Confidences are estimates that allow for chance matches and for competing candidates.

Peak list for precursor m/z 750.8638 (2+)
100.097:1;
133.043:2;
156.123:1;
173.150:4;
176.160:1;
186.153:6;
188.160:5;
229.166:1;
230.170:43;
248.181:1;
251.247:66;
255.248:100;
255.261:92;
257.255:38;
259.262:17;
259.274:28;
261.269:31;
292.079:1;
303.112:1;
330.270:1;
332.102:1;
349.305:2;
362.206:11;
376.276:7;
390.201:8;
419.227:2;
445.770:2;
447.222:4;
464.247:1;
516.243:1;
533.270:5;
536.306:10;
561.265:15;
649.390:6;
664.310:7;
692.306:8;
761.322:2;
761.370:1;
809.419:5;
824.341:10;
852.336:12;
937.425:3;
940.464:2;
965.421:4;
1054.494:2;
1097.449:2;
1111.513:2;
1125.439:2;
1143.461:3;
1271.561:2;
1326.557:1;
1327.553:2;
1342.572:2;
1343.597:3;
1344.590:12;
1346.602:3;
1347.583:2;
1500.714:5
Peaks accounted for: y1 = 376.276, y2 = 536.306, y3 = 649.390, y4 = 809.419, y5 = 940.464, b1 = 390.201, b2 = 447.222, b3 = 561.265, b4 = 692.306, b5 = 852.336, b6 = 965.421, a1 = 362.206, a2 = 419.227, a3 = 533.270, a4 = 664.310, a5 = 824.341, a6 = 937.425, parent = 1500.714, imm C(cam) = 133.043, tag ion = 230.170
Candidates, best first:
#1 (tmt)-C(cam)GNMC(cam)LC(cam)K(tmt) (99%)
PTMs: a TMT 6/10/11-plex tag on the N-terminus, carbamidomethylation on C1, carbamidomethylation on C5, carbamidomethylation on C7 and a TMT 6/10/11-plex tag on K8
Precursor mass error: +0.5 ppm
Intensity explained: 27%
Cleavages seen: 7 of 7
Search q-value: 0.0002
Protein match: Uncharacterized protein (MGAL_10B060702, A0A8B6BUM0)
Organism: Mytilus galloprovincialis
Stretches of unproven order: none

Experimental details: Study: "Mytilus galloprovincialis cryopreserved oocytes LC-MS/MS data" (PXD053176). The analysed material came from Mytilus galloprovincialis. The sample: material: oocytes; multiplexed conditions: seawater control, DMSO 1.5 M, ethylene glycol 1.5 M, each cryoprotectant with flash freezing or monitored slow freezing; fraction: 5. The proteins had been digested by trypsin. Recorded on LTQ Orbitrap Elite.